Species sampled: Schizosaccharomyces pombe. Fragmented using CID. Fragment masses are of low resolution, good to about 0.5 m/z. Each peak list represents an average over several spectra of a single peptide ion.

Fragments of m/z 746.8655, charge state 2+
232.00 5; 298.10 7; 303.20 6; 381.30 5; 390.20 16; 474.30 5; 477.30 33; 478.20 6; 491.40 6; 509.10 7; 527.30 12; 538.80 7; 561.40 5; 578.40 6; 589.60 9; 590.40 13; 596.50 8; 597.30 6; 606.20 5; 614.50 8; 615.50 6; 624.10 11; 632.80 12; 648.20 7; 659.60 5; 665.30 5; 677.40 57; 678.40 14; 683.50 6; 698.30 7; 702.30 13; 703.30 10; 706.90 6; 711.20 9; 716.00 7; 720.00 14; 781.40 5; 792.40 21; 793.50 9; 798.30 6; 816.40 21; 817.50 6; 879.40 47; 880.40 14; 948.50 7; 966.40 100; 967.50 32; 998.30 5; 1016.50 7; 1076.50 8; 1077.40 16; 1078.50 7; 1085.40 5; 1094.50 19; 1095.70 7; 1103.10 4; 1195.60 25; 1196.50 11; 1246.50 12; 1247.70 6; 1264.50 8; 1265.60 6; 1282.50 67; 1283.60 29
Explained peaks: {"966.40": "y10+", "1282.50": "y13+", "677.40": "y7+", "879.40": "y9+", "477.30": "y5+", "967.50": "y10+ isotope", "1283.60": "y13+ isotope", "1195.60": "y12+", "792.40": "y8+", "816.40": "b8+", "1094.50": "y11+", "390.20": "y4+", "1077.40": "y11-NH3+", "678.40": "y7+ isotope", "880.40": "y9+ isotope", "590.40": "y6+", "527.30": "b5+", "632.80": "y13-H2O++", "1196.50": "y12+ isotope", "793.50": "y8+ isotope", "1076.50": "y11-H2O+", "1264.50": "y13-H2O+", "948.50": "y10-H2O+", "298.10": "b3+", "1095.70": "y11+ isotope", "698.30": "y14++", "1078.50": "y11-NH3+ isotope", "1016.50": "b10+", "817.50": "b8+ isotope", "478.20": "y5+ isotope", "683.50": "b7-H2O+", "303.20": "y3+", "798.30": "b8-H2O+", "381.30": "b4-H2O+"}
Best hit: PLSTQSSDSLSSAGR
Reliability: high
PTMs: none
Formula: C59H101N19O26
Share of listed intensity explained: 76%
Bonds covered: 12 of 14
Source protein: Protein sds23/moc1 (sds23, Q09826)